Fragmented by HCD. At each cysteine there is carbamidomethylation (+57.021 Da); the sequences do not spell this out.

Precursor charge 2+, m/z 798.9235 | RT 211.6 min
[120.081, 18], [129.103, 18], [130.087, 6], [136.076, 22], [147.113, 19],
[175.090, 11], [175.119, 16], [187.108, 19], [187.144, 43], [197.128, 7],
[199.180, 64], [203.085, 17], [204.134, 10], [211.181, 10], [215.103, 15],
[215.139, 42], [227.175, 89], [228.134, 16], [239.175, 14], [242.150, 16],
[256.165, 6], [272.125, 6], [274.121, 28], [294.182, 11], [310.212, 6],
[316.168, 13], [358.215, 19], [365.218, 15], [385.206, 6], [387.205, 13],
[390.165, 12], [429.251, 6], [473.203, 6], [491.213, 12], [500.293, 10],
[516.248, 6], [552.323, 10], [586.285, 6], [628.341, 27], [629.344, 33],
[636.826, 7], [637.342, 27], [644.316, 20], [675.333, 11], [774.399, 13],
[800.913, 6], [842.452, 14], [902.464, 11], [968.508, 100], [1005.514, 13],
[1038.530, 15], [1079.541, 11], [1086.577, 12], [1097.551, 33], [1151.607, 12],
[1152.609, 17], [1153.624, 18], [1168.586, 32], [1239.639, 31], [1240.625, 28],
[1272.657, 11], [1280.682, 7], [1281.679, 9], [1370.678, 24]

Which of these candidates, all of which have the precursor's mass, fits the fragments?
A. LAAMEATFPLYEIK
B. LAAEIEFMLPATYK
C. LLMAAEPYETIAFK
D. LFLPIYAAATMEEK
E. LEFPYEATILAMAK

Option C. Matched b and y ions by option: 4 for A, 4 for B, 10 for C, 1 for D and 1 for E.

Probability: 99%
Annotated peaks: 120.081 imm F | 129.103 y1-H2O | 130.087 y1-NH3 | 136.076 imm Y | 147.113 y1 | 175.090 MA-CO internal | 187.144 TI-CO internal | 197.128 TI-H2O internal | 199.180 a2 | 203.085 MA internal | 215.139 TI internal | 227.175 b2 | 272.125 AAE internal | 274.121 MAA internal | 294.182 y2 | 316.168 LMA internal | 358.215 b3 | 365.218 y3 | 387.205 LMAA internal | 390.165 EPY internal | 429.251 b4 | 491.213 PYET internal | 500.293 b5 | 675.333 PYETIA internal | 968.508 y8 | 1079.541 y9-H2O | 1097.551 y9 | 1168.586 y10